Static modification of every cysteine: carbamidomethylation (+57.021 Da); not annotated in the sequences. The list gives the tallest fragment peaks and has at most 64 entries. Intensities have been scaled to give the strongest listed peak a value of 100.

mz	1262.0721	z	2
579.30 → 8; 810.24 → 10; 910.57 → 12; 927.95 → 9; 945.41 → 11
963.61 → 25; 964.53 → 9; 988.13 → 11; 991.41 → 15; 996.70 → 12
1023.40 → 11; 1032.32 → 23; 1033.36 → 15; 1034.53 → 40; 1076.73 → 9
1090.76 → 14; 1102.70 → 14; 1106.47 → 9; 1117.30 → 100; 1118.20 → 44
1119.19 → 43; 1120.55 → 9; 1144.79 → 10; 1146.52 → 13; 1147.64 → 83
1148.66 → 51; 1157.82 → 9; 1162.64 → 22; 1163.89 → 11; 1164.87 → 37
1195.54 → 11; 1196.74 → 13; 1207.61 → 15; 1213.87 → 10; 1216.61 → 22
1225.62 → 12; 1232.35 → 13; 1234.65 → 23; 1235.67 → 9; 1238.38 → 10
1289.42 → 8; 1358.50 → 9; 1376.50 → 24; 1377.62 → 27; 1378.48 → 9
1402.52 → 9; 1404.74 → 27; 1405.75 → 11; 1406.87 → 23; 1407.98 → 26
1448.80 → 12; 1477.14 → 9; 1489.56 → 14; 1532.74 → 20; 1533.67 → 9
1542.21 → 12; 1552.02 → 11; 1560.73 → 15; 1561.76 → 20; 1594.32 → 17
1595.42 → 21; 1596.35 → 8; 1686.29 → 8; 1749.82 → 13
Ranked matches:
1) SGSKSGTSASLAISGLQSEDEADYY, 90%
Elemental formula: C105H163N27O45
Calculated monoisotopic mass: 2522.1296 Da
Precursor mass error: +0.0 ppm
Share of listed intensity explained: 36%
Cleavages seen: 7 of 24
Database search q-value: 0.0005
Observed mass: 2522.130 Da
Identified fragments: b11-H2O = 945.41 | b11 = 963.61 | b11 isotope = 964.53 | y8 = 991.41 | b12 = 1034.53 | y22++ = 1146.52 | b13 = 1147.64 | b13 isotope = 1148.66 | b14-H2O = 1216.61 | b14 = 1234.65 | b14 isotope = 1235.67 | y11 = 1289.42 | y12 = 1376.50 | b16 = 1404.74 | b16 isotope = 1405.75 | y13 = 1489.56 | b17 = 1532.74 | b17 isotope = 1533.67 | y14 = 1560.73

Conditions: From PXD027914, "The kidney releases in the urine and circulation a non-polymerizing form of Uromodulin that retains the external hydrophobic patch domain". Organism(s): Homo sapiens. Sample conditions: method: Orbitrap Fusion Lumos, chymotrypsin digest, CID. The protease here was chymotrypsin. The experiment used CID for fragmentation. Fragment m/z values are accurate only to about 0.5.